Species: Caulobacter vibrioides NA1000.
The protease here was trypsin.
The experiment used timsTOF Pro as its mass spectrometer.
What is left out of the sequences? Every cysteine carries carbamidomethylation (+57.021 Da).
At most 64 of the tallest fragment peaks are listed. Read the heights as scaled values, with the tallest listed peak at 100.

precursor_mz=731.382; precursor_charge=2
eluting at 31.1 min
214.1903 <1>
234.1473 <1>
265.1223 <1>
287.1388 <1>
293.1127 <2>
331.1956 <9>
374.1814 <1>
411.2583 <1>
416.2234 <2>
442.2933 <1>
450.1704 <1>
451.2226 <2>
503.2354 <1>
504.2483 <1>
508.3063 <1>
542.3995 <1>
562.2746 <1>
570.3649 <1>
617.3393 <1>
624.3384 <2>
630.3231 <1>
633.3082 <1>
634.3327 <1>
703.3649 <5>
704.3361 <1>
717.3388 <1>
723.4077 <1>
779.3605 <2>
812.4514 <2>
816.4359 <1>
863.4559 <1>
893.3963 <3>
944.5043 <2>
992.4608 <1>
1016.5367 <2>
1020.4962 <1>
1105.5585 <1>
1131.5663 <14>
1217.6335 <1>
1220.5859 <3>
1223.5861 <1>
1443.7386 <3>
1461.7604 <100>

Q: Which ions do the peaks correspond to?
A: 234.1473 y2 +SK, 331.1956 y3 +P, 779.3605 y7, 893.3963 y8 +N, 992.4608 y9 +V, 1105.5585 y10 +L, 1220.5859 y11 +D, 812.4514 b7, 1016.5367 b9 +GF, 1131.5663 b10 +D, 214.1903 a2, 1461.7604 prec

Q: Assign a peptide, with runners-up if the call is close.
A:
1. KIDLVNEGFDPSK (secure)

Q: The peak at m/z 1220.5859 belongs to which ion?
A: m/z 1220.5859 is labelled y11, which refers to the last 11 residues (DLVNEGFDPSK), charge 1+.